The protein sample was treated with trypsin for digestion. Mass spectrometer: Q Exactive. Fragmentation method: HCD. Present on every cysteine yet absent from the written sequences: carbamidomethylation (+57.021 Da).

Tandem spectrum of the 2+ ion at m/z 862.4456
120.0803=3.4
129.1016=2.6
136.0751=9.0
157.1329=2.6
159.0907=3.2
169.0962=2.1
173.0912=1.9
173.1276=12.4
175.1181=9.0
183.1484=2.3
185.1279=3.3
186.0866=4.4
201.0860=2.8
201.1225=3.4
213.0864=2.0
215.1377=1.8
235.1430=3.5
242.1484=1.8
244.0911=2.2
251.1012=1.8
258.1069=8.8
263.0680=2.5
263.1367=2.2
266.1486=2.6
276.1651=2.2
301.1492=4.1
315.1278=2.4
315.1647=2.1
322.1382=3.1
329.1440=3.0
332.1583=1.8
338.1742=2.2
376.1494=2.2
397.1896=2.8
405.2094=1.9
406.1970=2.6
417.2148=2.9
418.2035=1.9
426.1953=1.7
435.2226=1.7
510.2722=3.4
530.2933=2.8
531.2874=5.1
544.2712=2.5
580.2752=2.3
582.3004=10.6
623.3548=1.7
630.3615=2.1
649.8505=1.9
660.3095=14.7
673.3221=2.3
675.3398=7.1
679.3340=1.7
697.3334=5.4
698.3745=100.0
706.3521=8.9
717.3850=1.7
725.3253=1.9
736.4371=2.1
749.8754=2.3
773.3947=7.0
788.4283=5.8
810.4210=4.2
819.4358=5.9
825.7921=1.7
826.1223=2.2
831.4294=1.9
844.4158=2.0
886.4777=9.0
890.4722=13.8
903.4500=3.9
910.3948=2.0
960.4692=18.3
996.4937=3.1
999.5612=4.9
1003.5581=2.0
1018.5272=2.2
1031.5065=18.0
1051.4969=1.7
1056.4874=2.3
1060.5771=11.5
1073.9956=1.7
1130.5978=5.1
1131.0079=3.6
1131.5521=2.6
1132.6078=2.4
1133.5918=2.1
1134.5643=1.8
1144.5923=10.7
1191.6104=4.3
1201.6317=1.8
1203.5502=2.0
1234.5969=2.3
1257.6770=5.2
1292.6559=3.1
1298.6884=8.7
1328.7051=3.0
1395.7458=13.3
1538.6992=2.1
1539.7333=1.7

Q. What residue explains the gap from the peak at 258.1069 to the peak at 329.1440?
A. Gap 71.0371: alanine (A), residue mass 71.0371.

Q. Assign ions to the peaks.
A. 175.1181 -> y1, 660.3095 -> y5, 773.3947 -> y6, 886.4777 -> y7, 999.5612 -> y8, 1130.5978 -> y9, 1201.6317 -> y10, 1298.6884 -> y11, 649.8505 -> y11 2+, 1395.7458 -> y12, 698.3745 -> y12 2+, 201.0860 -> b2, 258.1069 -> b3, 329.1440 -> b4, 426.1953 -> b5, 725.3253 -> b8, 173.0912 -> a2, 301.1492 -> a4, 697.3334 -> a8, 266.1486 -> int APP, 397.1896 -> int PPAM, 510.2722 -> int PPAMI, 623.3548 -> int PPAMIL

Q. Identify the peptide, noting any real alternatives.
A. AEGAPPAMILLPEQMR (confidence 99%)

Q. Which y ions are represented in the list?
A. y1, y5, y6, y7, y8, y9, y10, y11 and y12.

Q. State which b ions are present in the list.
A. b2, b3, b4, b5 and b8.